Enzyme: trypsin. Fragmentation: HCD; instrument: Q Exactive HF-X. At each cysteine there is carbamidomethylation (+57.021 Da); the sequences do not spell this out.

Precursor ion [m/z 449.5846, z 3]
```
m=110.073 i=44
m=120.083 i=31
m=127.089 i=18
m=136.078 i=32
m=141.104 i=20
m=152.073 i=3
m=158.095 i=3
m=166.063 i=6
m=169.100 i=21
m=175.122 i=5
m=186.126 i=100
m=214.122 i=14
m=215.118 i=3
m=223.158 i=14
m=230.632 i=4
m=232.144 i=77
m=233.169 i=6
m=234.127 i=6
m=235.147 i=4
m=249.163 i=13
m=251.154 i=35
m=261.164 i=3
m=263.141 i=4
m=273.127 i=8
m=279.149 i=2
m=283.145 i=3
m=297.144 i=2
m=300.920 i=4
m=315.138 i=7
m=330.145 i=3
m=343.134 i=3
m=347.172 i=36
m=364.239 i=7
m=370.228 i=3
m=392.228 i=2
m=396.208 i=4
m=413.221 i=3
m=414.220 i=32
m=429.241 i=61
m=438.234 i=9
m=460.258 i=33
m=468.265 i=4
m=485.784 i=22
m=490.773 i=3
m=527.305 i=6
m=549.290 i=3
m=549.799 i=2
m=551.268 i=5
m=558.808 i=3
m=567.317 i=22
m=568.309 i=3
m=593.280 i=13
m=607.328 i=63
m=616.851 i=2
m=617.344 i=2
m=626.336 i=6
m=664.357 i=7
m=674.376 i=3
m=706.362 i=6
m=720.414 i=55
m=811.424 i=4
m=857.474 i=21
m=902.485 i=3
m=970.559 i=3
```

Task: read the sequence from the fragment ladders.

The precursor at m/z 449.5846, charge 3+, has a neutral mass of 1345.732 Da.

y ions read from the C-terminal end; the starting point is water plus a proton (19.018):
y1 175.122: +156.104 = R
y2 232.144: +57.022 = G
y3 347.172: +115.028 = D
y4 460.258: +113.086 = L/I
y5 607.328: +147.070 = F
y6 720.414: +113.086 = L/I
y7 857.474: +137.060 = H
y8 970.559: +113.085 = L/I
Step from the last y ion to MH+: 376.18 = residues left unassigned

Sequence with mass gaps: [376.18]LHLFLDGR. L = Leu or Ile.

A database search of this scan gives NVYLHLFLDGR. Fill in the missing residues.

NVY accounts for the 376.18 gap (calc. 376.175).
The peptide's calculated mass is 1345.714 Da.

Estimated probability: 99%
Peak annotations:
- imm(H), 110.073
- imm(F), 120.083
- imm(Y), 136.078
- y1-NH3, 158.095
- y1, 175.122
- a2, 186.126
- b2, 214.122
- y2-NH3, 215.118
- int. LH-CO, 223.158
- y4++, 230.632
- y2, 232.144
- int. LF-CO, 233.169
- int. VY-CO, 235.147
- int. LH, 251.154
- int. LF, 261.164
- int. VY, 263.141
- y3-NH3, 330.145
- y3, 347.172
- int. LHL, 364.239
- int. YLH, 414.220
- y7++, 429.241
- y4, 460.258
- y8++, 485.784
- int. YLHL, 527.305
- y9-NH3++, 558.808
- y9++, 567.317
- y5, 607.328
- y10++, 616.851
- y6, 720.414
- y7, 857.474
- y8, 970.559